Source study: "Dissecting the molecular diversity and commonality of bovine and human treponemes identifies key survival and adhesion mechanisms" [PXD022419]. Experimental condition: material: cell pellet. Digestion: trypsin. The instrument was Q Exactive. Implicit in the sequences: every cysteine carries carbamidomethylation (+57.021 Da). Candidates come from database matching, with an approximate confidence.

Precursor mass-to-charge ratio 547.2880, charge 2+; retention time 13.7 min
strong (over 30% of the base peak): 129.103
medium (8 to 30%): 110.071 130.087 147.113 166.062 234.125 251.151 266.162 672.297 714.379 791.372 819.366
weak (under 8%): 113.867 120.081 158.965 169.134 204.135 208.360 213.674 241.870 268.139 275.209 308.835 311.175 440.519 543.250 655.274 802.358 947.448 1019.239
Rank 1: QREEEFKK
Probability: 98%
Mods: none | Calculated mass: 1092.5564 Da | Error: +4.6 ppm | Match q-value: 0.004 | Protein: Tryptophanase (tnaA, A0AAE6M6Z0) | Residues: 228-235 | Measured neutral mass: 1092.561 Da
Marked peaks: 147.113 = y1 +K; 275.209 = y2 +K; 543.250 = b4; 672.297 = b5 +E; 819.366 = b6 +F; 129.103 = y1-H2O; 130.087 = y1-NH3; 268.139 = b2-NH3; 655.274 = b5-NH3; 791.372 = a6; 120.081 = F immonium